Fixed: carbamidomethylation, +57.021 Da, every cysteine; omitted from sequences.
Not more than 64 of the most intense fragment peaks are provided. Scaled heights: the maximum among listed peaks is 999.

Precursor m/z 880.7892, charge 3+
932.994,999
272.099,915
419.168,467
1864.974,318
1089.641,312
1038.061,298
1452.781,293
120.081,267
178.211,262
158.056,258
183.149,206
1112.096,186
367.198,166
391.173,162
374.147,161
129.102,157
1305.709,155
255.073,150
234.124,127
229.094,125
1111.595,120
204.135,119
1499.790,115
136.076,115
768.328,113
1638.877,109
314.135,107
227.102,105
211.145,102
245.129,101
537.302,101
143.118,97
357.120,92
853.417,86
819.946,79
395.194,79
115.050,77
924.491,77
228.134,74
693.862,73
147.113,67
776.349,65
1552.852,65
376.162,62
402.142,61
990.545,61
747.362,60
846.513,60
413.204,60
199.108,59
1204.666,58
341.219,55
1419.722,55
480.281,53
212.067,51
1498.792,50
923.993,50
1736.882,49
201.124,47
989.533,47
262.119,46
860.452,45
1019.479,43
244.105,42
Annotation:
120.081 imm. F
129.102 y1-18
136.076 imm. Y
147.113 y1
183.149 internal-PI-28
199.108 internal-PE-28
204.135 y2
211.145 internal-PI
227.102 internal-PE
245.129 internal-FP
314.135 internal-PES
367.198 y3
413.204 internal-PESV
480.281 y4
537.302 y5
819.946 y15^2
846.513 y8
923.993 y17-18^2
924.491 y17-18^2+i
932.994 y17^2
989.533 y18^2
1038.061 y19^2
1089.641 y10
1111.595 y20^2
1112.096 y20^2+i
1204.666 y11
1305.709 y12
1452.781 y13
1638.877 y15
1864.974 y17
Interpretation: [Acetyl]-NN[Deamidated]FFPIPESVFTDSRPLVGIYGK
Posterior probability: 0.50
Next best: [Acetyl]-N[Deamidated]NFFPIPESVFTDSRPLVGIYGK (0.40)
The site of the modification is ambiguous.

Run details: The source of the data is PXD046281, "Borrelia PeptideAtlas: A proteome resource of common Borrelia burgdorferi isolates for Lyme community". Source organism: Borreliella burgdorferi. Recorded for this sample: run type: fraction series; strain: B31-5A4; extract: total proteome, high pH reversed-phase fractionation; fraction: fraction 12.